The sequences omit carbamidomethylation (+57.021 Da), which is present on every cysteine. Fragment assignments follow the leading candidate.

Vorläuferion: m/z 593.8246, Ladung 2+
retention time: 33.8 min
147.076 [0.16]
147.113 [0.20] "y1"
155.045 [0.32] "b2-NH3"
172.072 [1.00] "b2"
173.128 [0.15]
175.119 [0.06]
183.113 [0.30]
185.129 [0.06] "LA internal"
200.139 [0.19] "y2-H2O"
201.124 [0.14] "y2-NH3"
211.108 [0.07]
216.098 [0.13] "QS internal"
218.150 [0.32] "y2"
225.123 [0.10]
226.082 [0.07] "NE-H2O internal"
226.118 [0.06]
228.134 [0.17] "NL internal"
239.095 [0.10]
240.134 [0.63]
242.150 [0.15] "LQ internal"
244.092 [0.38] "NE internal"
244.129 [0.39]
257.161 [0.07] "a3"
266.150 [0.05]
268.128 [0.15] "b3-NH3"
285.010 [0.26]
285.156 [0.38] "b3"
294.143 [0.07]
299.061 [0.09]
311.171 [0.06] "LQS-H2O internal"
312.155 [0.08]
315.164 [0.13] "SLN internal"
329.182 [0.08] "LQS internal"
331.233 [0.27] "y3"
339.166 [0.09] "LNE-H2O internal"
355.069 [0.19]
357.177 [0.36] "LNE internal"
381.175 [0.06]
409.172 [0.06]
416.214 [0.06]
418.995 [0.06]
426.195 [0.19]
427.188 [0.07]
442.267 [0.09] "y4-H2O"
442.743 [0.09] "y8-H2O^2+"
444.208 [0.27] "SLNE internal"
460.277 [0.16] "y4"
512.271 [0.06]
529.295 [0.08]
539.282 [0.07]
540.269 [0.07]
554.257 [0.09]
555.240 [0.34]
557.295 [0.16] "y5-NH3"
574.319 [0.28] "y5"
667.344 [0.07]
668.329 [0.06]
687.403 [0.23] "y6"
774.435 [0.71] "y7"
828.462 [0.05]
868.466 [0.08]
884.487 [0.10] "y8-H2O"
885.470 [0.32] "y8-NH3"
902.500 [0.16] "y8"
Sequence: GNLQSLNELAK [0.99]
PTMs: none
Monoisotopic mass: 1185.6354 Da
Precursor mass error: -0.6 ppm
Share of listed intensity explained: 63%
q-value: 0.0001
Protein match: Uncharacterized protein (MMYC01_200092, A0A150ASM1)
Position in protein: 41-51
Measured neutral mass: 1185.635 Da
Order not fixed by the main ion series: G1-N2

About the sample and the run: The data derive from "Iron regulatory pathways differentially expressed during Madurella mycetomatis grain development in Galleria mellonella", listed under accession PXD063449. The specimen is from Madurella mycetomatis. The sample: strain: MM55; material: mycelia; treatment: iron limitation; time: 7 days; medium: iron-deplete yeast nitrogen base with glucose and glutamine, pH 6.5; extract: SDS lysate, FASP tryptic digest. Proteolysis: trypsin. Precursors were fragmented using HCD; instrument: Q Exactive.